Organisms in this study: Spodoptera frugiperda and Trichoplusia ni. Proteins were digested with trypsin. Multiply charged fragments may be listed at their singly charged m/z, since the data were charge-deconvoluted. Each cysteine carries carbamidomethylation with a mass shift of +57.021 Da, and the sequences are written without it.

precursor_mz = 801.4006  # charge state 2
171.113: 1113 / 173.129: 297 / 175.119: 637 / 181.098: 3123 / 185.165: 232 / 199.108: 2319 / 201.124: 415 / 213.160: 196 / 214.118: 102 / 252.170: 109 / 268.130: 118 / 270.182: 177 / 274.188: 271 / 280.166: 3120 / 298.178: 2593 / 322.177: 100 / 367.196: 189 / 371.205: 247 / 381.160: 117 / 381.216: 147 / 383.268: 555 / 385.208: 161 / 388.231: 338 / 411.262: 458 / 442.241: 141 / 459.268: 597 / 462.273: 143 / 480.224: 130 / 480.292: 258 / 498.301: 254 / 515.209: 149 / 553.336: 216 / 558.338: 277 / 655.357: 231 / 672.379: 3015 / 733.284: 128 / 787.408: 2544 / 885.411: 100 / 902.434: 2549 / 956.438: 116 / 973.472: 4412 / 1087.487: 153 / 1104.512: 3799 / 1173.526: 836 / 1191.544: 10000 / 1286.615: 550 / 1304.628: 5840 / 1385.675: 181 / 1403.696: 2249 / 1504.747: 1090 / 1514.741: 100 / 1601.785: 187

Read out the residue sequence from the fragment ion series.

The neutral mass of the precursor (m/z 801.4006, 2+) is 1600.787 Da.

Series: y; read from: C-terminus; start: water plus a proton (19.018):
y1 175.119: +156.101 = R
y2 274.188: +99.069 = V
y3 388.231: +114.043 = N
y4 459.268: +71.037 = A
y5 558.338: +99.070 = V
y6 672.379: +114.041 = N
y7 787.408: +115.029 = D
y8 902.434: +115.026 = D
y9 973.472: +71.038 = A
y10 1104.512: +131.040 = M
y11 1191.544: +87.032 = S
y12 1304.628: +113.084 = L/I
y13 1403.696: +99.068 = V
y14 1504.747: +101.051 = T
Spacing between the final y ion and MH+: 97.05 = P

b ladder, read from the N-terminal end, beginning with a proton (1.007):
b2 199.108: +198.101 = a mass that would fit P + T
b3 298.178: +99.070 = V
b4 411.262: +113.084 = L/I

This spectrum was matched to PTVLSMADDNVANVR, which has a computed mass of 1600.788 Da. The mass differences alone cannot distinguish L from I.

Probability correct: 0.99
What each peak is:
1191.54  y(11)
1304.63  y(12)
973.47  y(9)
1104.51  y(10)
181.10  b(2)-H2O
280.17  b(3)-H2O
672.38  y(6)
298.18  b(3)
902.43  y(8)
787.41  y(7)
199.11  b(2)
1403.70  y(13)
171.11  a(2)
1504.75  y(14)
1173.53  y(11)-H2O
175.12  y(1)
459.27  y(4)
383.27  a(4)
1286.62  y(12)-H2O
411.26  b(4)
201.12  internal TV
388.23  y(3)
173.13  internal TV-CO
558.34  y(5)
274.19  y(2)
371.21  y(3)-NH3
185.17  internal VL-CO
655.36  y(6)-NH3
213.16  internal VL
1385.68  y(13)-H2O
270.18  a(3)
1087.49  y(10)-NH3
442.24  y(4)-NH3
956.44  y(9)-NH3
214.12  internal NV
885.41  y(8)-NH3